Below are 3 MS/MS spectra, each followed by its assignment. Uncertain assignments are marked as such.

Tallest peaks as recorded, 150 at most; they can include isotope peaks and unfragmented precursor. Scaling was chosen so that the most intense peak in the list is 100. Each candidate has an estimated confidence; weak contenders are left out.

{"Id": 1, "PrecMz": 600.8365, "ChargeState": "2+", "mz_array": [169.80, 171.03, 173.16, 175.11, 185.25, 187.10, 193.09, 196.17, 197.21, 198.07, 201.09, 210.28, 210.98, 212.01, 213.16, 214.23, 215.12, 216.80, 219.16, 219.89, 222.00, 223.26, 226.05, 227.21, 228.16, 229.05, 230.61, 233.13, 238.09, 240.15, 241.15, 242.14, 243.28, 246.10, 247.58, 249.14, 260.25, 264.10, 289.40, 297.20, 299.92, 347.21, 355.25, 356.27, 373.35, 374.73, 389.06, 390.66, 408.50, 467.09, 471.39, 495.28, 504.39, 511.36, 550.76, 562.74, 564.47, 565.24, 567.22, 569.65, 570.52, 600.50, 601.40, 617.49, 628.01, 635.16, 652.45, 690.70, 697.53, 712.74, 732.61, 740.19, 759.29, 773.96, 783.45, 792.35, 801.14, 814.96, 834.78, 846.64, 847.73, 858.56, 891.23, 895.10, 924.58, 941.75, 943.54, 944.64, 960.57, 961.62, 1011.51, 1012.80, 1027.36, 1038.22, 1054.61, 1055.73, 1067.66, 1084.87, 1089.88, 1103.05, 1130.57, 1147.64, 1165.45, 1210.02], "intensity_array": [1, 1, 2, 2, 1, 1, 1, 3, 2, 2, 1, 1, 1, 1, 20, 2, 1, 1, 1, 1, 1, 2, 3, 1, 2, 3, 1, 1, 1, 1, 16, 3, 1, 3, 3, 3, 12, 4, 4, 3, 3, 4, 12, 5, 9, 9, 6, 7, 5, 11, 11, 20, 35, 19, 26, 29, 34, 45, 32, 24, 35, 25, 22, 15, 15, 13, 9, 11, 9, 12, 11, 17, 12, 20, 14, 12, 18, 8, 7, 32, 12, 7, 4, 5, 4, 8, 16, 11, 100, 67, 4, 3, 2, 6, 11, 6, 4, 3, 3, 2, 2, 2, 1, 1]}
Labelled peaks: [(260.25, "y_2+"), (373.35, "y_3+"), (504.39, "y_4+"), (617.49, "y_5+"), (732.61, "y_6+"), (846.64, "y_7+"), (960.57, "y_8+"), (241.15, "b_2+"), (355.25, "b_3+"), (697.53, "b_6+"), (1054.61, "b_9+"), (943.54, "y_8-NH3+"), (924.58, "b_8-NH3+"), (213.16, "a_2+"), (847.73, "y_7+ 13C"), (944.64, "y_8-NH3+ 13C"), (961.62, "y_8+ 13C")]
Assignment: [Delta:H(2)C(2)]-TLNNDIMLIK (0.65); alternatively none of these (0.35)

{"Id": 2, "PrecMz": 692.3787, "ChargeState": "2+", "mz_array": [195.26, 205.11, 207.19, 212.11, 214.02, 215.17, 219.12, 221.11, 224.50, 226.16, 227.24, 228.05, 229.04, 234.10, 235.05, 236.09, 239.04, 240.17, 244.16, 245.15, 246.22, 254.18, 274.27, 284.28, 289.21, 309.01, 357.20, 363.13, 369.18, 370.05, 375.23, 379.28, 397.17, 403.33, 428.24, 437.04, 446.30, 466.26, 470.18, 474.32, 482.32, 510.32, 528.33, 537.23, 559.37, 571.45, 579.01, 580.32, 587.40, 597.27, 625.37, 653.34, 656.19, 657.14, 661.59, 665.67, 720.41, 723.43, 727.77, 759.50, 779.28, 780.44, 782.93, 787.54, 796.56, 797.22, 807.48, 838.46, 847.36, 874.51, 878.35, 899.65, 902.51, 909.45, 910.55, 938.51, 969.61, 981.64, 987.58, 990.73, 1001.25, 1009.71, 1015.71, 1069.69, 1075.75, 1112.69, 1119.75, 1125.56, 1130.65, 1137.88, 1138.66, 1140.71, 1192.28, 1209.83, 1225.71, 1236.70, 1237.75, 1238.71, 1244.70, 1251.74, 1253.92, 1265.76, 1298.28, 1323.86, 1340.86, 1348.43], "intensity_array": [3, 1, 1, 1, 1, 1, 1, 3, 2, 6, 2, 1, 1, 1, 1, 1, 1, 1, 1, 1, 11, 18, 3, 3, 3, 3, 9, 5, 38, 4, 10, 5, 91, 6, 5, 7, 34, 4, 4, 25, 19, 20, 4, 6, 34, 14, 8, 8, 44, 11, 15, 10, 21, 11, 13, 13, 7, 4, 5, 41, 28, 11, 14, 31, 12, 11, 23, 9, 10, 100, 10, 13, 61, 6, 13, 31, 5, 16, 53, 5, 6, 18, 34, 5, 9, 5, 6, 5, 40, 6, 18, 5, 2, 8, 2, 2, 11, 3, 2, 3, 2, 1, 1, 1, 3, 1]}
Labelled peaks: [(274.27, "y_2+"), (403.33, "y_3+"), (474.32, "y_4+"), (587.40, "y_5+"), (787.54, "y_7+"), (902.51, "y_8+"), (1015.71, "y_9+"), (1130.65, "y_10+"), (254.18, "b_2+"), (369.18, "b_3+"), (482.32, "b_4+"), (597.27, "b_5+"), (910.55, "b_8+"), (981.64, "b_9+"), (1209.83, "b_11+"), (1112.69, "y_10-H2O+"), (1225.71, "y_11-H2O+"), (580.32, "b_5-NH3+"), (226.16, "a_2+"), (370.05, "b_3+ 13C")]
Assignment: [Delta:H(2)C(2)]-NLDLDSIIAEVR (0.75); alternatively none of these (0.25)

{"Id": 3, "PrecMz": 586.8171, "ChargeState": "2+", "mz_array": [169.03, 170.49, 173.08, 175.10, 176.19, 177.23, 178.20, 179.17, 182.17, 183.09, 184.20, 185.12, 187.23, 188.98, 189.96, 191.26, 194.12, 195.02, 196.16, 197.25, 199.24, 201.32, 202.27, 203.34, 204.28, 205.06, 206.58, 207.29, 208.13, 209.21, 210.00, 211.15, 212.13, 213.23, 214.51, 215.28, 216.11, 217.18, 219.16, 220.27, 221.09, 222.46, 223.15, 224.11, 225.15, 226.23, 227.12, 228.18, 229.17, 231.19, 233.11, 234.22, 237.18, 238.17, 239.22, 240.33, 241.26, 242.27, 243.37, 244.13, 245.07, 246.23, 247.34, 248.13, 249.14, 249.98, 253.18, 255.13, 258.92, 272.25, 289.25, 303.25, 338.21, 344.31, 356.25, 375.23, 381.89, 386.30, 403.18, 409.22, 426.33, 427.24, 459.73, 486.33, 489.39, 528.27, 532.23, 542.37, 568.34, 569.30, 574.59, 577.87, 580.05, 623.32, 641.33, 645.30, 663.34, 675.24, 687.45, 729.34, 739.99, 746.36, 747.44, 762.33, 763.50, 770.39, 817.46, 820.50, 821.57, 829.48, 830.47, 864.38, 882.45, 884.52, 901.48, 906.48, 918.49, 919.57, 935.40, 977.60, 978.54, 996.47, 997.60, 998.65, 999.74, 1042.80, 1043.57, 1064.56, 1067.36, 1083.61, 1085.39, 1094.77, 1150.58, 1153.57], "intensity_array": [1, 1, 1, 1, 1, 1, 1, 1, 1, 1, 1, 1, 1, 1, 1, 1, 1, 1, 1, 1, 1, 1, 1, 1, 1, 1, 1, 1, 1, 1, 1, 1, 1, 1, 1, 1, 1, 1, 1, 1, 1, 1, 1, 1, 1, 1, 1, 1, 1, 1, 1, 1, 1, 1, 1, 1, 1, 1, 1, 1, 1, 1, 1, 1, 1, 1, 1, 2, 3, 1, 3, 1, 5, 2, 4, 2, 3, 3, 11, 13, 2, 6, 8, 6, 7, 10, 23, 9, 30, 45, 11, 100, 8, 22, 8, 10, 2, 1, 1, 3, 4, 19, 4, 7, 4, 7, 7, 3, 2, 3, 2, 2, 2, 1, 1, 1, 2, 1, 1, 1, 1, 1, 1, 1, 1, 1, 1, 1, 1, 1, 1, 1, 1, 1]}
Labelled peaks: [(289.25, "y_2+"), (403.18, "y_3+"), (532.23, "y_4+"), (645.30, "y_5+"), (746.36, "y_6+"), (817.46, "y_7+"), (459.73, "y_8++"), (356.25, "b_3+"), (427.24, "b_4+"), (528.27, "b_5+"), (641.33, "b_6+"), (770.39, "b_7+"), (386.30, "y_3-NH3+"), (729.34, "y_6-NH3+"), (338.21, "b_3-H2O+"), (409.22, "b_4-H2O+"), (623.32, "b_6-H2O+"), (577.87, "parent-H2O++"), (747.44, "y_6+ 13C")]
Assignment: [Formyl]-ILTATIENNR (0.90)

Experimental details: The sample was digested using trypsin. The data come from LTQ Orbitrap Velos. Expect fragment mass errors of up to 0.5 m/z.